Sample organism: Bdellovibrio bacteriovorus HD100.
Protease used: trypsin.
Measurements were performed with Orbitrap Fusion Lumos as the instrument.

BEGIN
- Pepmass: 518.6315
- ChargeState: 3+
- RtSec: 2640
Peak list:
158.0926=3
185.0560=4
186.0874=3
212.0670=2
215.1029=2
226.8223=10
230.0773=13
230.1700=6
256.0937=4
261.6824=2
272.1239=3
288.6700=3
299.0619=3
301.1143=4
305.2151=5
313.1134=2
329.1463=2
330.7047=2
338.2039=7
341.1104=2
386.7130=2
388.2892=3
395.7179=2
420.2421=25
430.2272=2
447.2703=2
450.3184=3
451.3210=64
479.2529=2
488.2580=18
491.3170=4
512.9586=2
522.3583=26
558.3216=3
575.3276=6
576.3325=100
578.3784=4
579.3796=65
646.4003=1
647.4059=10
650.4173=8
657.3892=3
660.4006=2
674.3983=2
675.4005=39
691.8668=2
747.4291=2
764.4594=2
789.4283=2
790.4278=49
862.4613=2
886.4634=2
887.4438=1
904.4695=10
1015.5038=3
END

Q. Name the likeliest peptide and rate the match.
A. (tmtpro)-DVGVDNAGAK(tmtpro), 0.99

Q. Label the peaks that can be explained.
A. int(NA-CO) 158.0926, int(NA) 186.0874, int(VD) 215.1029, int(DN) 230.0773, y2++ 261.6824, int(GVD) 272.1239, int(DNA) 301.1143, intact tag 305.2151, int(VDN) 329.1463, b1 420.2421, y1 451.3210, a2 491.3170, parent-NH3+++ 512.9586, y2 522.3583, b3-H2O 558.3216, b3 576.3325, y3 579.3796, a4 647.4059, y4 650.4173, b4-H2O 657.3892, b4 675.4005, y5-NH3 747.4291, y5 764.4594, b5 790.4278, y6-NH3 862.4613, b6-H2O 886.4634, b6-NH3 887.4438, b6 904.4695, b8-NH3 1015.5038

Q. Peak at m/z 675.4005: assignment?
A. mz=675.4005; ion=b4; description=the first 4 residues (DVGV), charge 1+

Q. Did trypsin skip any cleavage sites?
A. None present.

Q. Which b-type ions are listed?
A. b1, b3, b4, b5 and b6.

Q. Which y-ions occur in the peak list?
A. y1, y2, y3, y4 and y5.